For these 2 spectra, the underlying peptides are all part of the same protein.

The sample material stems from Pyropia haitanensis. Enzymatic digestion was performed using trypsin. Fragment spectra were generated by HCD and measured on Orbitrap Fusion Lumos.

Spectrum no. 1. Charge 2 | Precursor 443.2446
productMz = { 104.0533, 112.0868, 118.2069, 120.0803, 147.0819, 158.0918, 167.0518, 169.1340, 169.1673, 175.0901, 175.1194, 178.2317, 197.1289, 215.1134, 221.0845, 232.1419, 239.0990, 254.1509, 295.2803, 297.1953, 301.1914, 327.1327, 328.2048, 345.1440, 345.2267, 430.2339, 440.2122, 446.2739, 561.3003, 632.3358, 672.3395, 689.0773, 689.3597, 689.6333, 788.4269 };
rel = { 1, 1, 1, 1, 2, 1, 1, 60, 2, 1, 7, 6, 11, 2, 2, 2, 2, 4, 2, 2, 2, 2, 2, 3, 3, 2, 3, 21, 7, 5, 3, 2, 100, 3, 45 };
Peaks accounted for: 689.3597 (y7); 169.1340 (a2); 788.4269 (y8); 446.2739 (y4); 197.1289 (b2); 175.1194 (y1); 561.3003 (y5); 632.3358 (y6); 254.1509 (b3); 440.2122 (b5); 345.1440 (int GADT); 672.3395 (y7-17); 345.2267 (y3); 215.1134 (y2-17); 232.1419 (y2); 158.0918 (y1-17); 112.0868 (immonium R-17)
Candidates, best first:
#1 PVGADTLGR, 99%

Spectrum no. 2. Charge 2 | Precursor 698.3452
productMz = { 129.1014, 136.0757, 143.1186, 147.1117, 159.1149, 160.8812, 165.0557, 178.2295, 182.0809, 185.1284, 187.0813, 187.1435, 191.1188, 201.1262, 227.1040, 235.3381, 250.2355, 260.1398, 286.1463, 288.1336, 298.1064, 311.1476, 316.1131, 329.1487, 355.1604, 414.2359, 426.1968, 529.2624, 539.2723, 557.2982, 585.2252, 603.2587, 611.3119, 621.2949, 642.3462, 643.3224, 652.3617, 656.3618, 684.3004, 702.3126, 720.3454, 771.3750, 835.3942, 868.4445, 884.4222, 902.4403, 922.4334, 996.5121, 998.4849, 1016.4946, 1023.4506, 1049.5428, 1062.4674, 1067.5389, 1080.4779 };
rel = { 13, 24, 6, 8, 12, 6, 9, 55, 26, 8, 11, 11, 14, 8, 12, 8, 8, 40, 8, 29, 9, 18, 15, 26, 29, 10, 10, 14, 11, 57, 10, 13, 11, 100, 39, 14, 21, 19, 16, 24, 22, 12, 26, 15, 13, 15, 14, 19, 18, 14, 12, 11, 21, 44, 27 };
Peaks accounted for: 1067.5389 (b10); 642.3462 (b6); 355.1604 (int PEQ); 182.0809 (y1); 329.1487 (y2); 136.0757 (immonium Y); 996.5121 (b9); 868.4445 (b8); 529.2624 (b5); 414.2359 (b4); 426.1968 (int PEQA)
Candidates, best first:
#1 GKLDDLPEQAFY, 99%

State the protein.
ATP synthase subunit beta, chloroplastic (atpB, M9PRR3).

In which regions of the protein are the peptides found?
PVGADTLGR (84-92), GKLDDLPEQAFY (447-458).

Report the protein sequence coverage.
Coverage by residue: 21 of 475 (4%).